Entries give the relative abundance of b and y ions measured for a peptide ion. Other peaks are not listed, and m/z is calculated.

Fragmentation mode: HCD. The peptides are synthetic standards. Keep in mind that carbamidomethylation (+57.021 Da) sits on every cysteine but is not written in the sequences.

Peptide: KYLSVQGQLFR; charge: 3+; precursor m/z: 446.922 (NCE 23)
175.119 <9.0> = y1
218.139 <4.0> = y3^2
292.166 <3.0> = b2
296.179 <2.0> = b5^2
310.679 <6.0> = y5^2
322.187 <38.0> = y2
360.208 <15.0> = b6^2
374.709 <16.0> = y6^2
388.719 <8.0> = b7^2
405.250 <14.0> = b3
424.243 <3.0> = y7^2
435.271 <56.0> = y3
452.748 <2.0> = b8^2
467.759 <2.0> = y8^2
492.282 <41.0> = b4
509.290 <1.0> = b9^2
563.330 <19.0> = y4
591.350 <64.0> = b5
620.352 <100.0> = y5
719.409 <9.0> = b6
748.410 <15.0> = y6
776.430 <5.0> = b7
904.489 <4.0> = b8

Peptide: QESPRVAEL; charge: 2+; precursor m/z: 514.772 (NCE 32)
132.102 <43.0> = y1
258.108 <11.0> = b2
261.145 <3.0> = y2
332.182 <1.0> = y3
342.706 <2.0> = y6^2
345.140 <4.0> = b3
449.225 <33.0> = b8^2
587.351 <6.0> = y5
684.404 <45.0> = y6
697.363 <3.0> = b6
771.436 <100.0> = y7
897.442 <10.0> = b8
900.479 <20.0> = y8

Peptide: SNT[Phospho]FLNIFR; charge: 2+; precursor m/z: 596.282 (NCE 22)
175.119 <15.0> = y1
202.082 <54.0> = b2
322.187 <57.0> = y2
383.096 <22.0> = b3
405.237 <2.0> = y6^2
435.271 <25.0> = y3
495.744 <2.0> = y7^2
530.165 <16.0> = b4
549.314 <100.0> = y4
552.766 <6.0> = y8^2
643.249 <15.0> = b5
662.398 <94.0> = y5
757.292 <6.0> = b6
809.467 <49.0> = y6
870.376 <15.0> = b7
990.481 <28.0> = y7
1017.444 <3.0> = b8

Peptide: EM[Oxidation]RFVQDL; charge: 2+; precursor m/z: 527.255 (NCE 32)
132.102 <100.0> = y1
247.129 <74.2> = y2
375.187 <9.3> = y3
433.186 <14.4> = b3
580.255 <24.7> = b4
679.323 <77.3> = b5
777.425 <11.3> = y6
807.382 <49.5> = b6
922.409 <40.2> = b7

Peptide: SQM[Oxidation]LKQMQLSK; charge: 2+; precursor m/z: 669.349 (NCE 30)
147.113 <100.0> = y1
216.098 <66.7> = b2
234.145 <66.7> = y2
347.229 <33.3> = y3
363.133 <50.0> = b3
475.287 <16.7> = y4
561.804 <66.7> = y9^2
862.482 <33.3> = y7
975.566 <50.0> = y8
991.470 <33.3> = b8

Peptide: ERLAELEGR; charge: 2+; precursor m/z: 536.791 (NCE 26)
175.119 <9.0> = y1
232.140 <70.0> = y2
286.151 <8.0> = b2
361.183 <4.0> = y3
399.235 <2.0> = b3
470.272 <1.0> = b4
472.270 <100.0> = y8^2
474.267 <22.0> = y4
599.315 <19.0> = b5
603.310 <7.0> = y5
674.347 <11.0> = y6
712.399 <6.0> = b6
787.431 <20.0> = y7
841.441 <60.0> = b7
898.463 <8.0> = b8

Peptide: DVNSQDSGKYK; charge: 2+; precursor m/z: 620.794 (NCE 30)
147.113 <37.0> = y1
215.103 <77.0> = b2
310.176 <16.0> = y2
413.209 <10.0> = y7^2
456.725 <100.0> = y8^2
513.746 <37.0> = y9^2
582.325 <47.0> = y5
697.352 <73.0> = y6
825.410 <55.0> = y7
912.442 <75.0> = y8
1026.485 <15.0> = y9